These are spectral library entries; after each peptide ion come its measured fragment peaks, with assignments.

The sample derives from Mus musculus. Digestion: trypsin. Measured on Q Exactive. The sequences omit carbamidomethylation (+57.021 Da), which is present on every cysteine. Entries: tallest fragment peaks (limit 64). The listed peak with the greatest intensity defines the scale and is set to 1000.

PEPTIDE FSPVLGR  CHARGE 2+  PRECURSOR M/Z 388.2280
- 56.050 (Intensität 51)
- 60.045 (Intensität 24) <imm. S>
- 69.071 (Intensität 20)
- 70.066 (Intensität 547) <imm. P>
- 72.082 (Intensität 247) <imm. V>
- 74.061 (Intensität 61)
- 84.045 (Intensität 158)
- 84.082 (Intensität 296)
- 86.097 (Intensität 1000) <imm. L/I>
- 87.056 (Intensität 22)
- 89.061 (Intensität 201)
- 101.071 (Intensität 84)
- 101.108 (Intensität 14)
- 102.055 (Intensität 26)
- 104.053 (Intensität 69)
- 110.072 (Intensität 82)
- 112.088 (Intensität 22) <imm. R-NH3>
- 115.087 (Intensität 18)
- 116.071 (Intensität 23)
- 120.081 (Intensität 555) <imm. F>
- 129.066 (Intensität 16)
- 129.103 (Intensität 220)
- 130.087 (Intensität 61)
- 133.086 (Intensität 226)
- 136.076 (Intensität 99)
- 143.118 (Intensität 20) <internal LG-CO>
- 147.113 (Intensität 89)
- 158.093 (Intensität 25) <y1-NH3>
- 159.092 (Intensität 24)
- 162.092 (Intensität 107)
- 169.134 (Intensität 218) <internal PV-CO>
- 171.113 (Intensität 15) <internal LG>
- 173.129 (Intensität 100)
- 175.119 (Intensität 162) <y1>
- 177.113 (Intensität 58)
- 185.166 (Intensität 20)
- 187.145 (Intensität 115)
- 197.129 (Intensität 121) <internal PV>
- 197.165 (Intensität 20)
- 199.181 (Intensität 47)
- 201.124 (Intensität 22)
- 203.086 (Intensität 16)
- 207.113 (Intensität 227) <a2>
- 215.114 (Intensität 14) <y2-NH3>
- 215.138 (Intensität 15)
- 232.141 (Intensität 27) <y2>
- 235.108 (Intensität 64) <b2>
- 260.197 (Intensität 28)
- 271.177 (Intensität 264) <y5++>
- 292.165 (Intensität 14)
- 328.200 (Intensität 16) <y3-NH3>
- 345.225 (Intensität 267) <y3>
- 371.229 (Intensität 78)
- 392.191 (Intensität 16)
- 433.272 (Intensität 25)
- 444.293 (Intensität 135) <y4>
- 541.348 (Intensität 245) <y5>
- 559.319 (Intensität 52)
Confidence: 0.98

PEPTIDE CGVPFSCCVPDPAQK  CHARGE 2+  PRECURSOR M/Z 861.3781
- 120.081 (Intensität 44) <imm. F>
- 127.050 (Intensität 69)
- 129.103 (Intensität 75) <y1-H2O>
- 130.086 (Intensität 29) <y1-NH3>
- 133.043 (Intensität 32) <a1>
- 136.075 (Intensität 39)
- 147.113 (Intensität 41) <y1>
- 190.066 (Intensität 105) <a2>
- 217.134 (Intensität 190) <internal PF-CO>
- 218.059 (Intensität 566) <b2>
- 245.129 (Intensität 133) <internal PF>
- 248.071 (Intensität 40) <internal SC>
- 258.146 (Intensität 60) <y2-NH3>
- 271.122 (Intensität 37)
- 272.107 (Intensität 39)
- 275.171 (Intensität 44) <y2>
- 289.132 (Intensität 251) <a3>
- 297.156 (Intensität 124) <internal PAQ>
- 317.095 (Intensität 49)
- 317.129 (Intensität 584) <b3>
- 332.161 (Intensität 65) <internal PFS>
- 443.261 (Intensität 1000) <y4>
- 443.319 (Intensität 52)
- 509.236 (Intensität 63) <internal PDPAQ>
- 638.318 (Intensität 41) <y6-NH3>
- 652.231 (Intensität 53)
- 655.341 (Intensität 618) <y6>
- 660.285 (Intensität 44)
- 703.318 (Intensität 300) <y12++>
- 751.296 (Intensität 212) <internal PFSCCV>
- 963.374 (Intensität 258)
- 1161.499 (Intensität 200) <y10>
- 1405.630 (Intensität 294) <y12>
Confidence: 0.99

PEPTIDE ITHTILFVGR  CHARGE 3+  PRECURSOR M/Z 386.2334
- 84.045 (Intensität 35)
- 84.082 (Intensität 136)
- 85.011 (Intensität 84)
- 86.097 (Intensität 1000) <imm. L/I>
- 87.045 (Intensität 38)
- 87.056 (Intensität 16)
- 88.040 (Intensität 16)
- 91.930 (Intensität 44)
- 92.017 (Intensität 72)
- 100.051 (Intensität 16)
- 101.072 (Intensität 39)
- 110.072 (Intensität 163) <imm. H>
- 112.087 (Intensität 18) <imm. R-NH3>
- 115.087 (Intensität 13)
- 116.071 (Intensität 30)
- 120.081 (Intensität 463) <imm. F>
- 123.989 (Intensität 14)
- 129.103 (Intensität 118)
- 130.087 (Intensität 18)
- 136.076 (Intensität 81)
- 143.118 (Intensität 80)
- 144.048 (Intensität 108)
- 147.113 (Intensität 69)
- 157.134 (Intensität 31)
- 158.093 (Intensität 78) <y1-NH3>
- 159.091 (Intensität 13)
- 159.113 (Intensität 13)
- 160.043 (Intensität 43)
- 167.093 (Intensität 12)
- 171.113 (Intensität 14)
- 175.119 (Intensität 251) <y1>
- 176.020 (Intensität 51)
- 183.150 (Intensität 13)
- 185.165 (Intensität 19)
- 187.145 (Intensität 61) <a2>
- 192.015 (Intensität 55)
- 193.000 (Intensität 13)
- 195.087 (Intensität 19)
- 199.181 (Intensität 16)
- 210.026 (Intensität 392)
- 215.114 (Intensität 41) <y2-NH3>
- 215.138 (Intensität 16) <b2>
- 219.150 (Intensität 55)
- 221.102 (Intensität 27) <internal TH-H2O>
- 222.087 (Intensität 14)
- 232.141 (Intensität 134) <y2>
- 233.167 (Intensität 14)
- 239.114 (Intensität 94) <internal TH>
- 244.166 (Intensität 20)
- 269.671 (Intensität 54)
- 286.181 (Intensität 14)
- 322.151 (Intensität 13)
- 331.209 (Intensität 176) <y3>
- 334.186 (Intensität 13) <b3-H2O>
- 352.199 (Intensität 18) <b3>
- 435.237 (Intensität 66) <b4-H2O>
- 453.247 (Intensität 66) <b4>
- 478.279 (Intensität 173) <y4>
- 548.316 (Intensität 53) <b5-H2O>
- 559.318 (Intensität 39)
- 566.331 (Intensität 36) <b5>
- 589.292 (Intensität 15)
- 591.359 (Intensität 37) <y5>
- 602.344 (Intensität 13)
Confidence: 0.99

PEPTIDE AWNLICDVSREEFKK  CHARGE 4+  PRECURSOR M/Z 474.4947
- 132.081 (Intensität 211)
- 133.043 (Intensität 238) <imm. C(cam)>
- 136.076 (Intensität 132)
- 141.066 (Intensität 120)
- 143.118 (Intensität 134)
- 147.113 (Intensität 435) <y1>
- 155.118 (Intensität 65)
- 157.134 (Intensität 214)
- 159.092 (Intensität 216) <imm. W>
- 170.061 (Intensität 119)
- 173.129 (Intensität 58)
- 175.119 (Intensität 191)
- 183.113 (Intensität 165)
- 185.056 (Intensität 57)
- 185.129 (Intensität 221)
- 187.072 (Intensität 59)
- 187.087 (Intensität 526)
- 187.107 (Intensität 69)
- 199.108 (Intensität 60)
- 199.181 (Intensität 66)
- 200.140 (Intensität 500)
- 228.135 (Intensität 152)
- 230.129 (Intensität 390) <a2>
- 258.124 (Intensität 713) <b2>
- 275.208 (Intensität 119) <y2>
- 276.066 (Intensität 179)
- 276.172 (Intensität 76)
- 284.103 (Intensität 73)
- 301.130 (Intensität 141)
- 307.145 (Intensität 165)
- 333.175 (Intensität 216)
- 344.171 (Intensität 122) <a3>
- 356.147 (Intensität 61)
- 372.167 (Intensität 1000) <b3>
- 412.230 (Intensität 143)
- 419.241 (Intensität 133)
- 422.278 (Intensität 124) <y3>
- 439.229 (Intensität 119)
- 450.215 (Intensität 161)
- 457.255 (Intensität 200) <a4>
- 462.250 (Intensität 128) <y7++>
- 485.253 (Intensität 263) <b4>
- 511.787 (Intensität 262) <y8++>
- 534.316 (Intensität 79)
- 549.270 (Intensität 67)
- 551.259 (Intensität 59)
- 553.315 (Intensität 52)
- 569.299 (Intensität 361) <y9++>
- 601.353 (Intensität 269)
- 631.318 (Intensität 188)
- 640.812 (Intensität 110)
- 649.315 (Intensität 609) <y10++>
- 665.347 (Intensität 317)
- 705.856 (Intensität 174) <y11++>
- 716.320 (Intensität 140)
- 721.326 (Intensität 153)
- 777.388 (Intensität 168)
- 863.404 (Intensität 115)
- 876.323 (Intensität 237)
- 991.477 (Intensität 179)
- 996.432 (Intensität 70)
- 1023.400 (Intensität 217)
- 1151.514 (Intensität 161)
- 1152.518 (Intensität 177)
Confidence: 0.99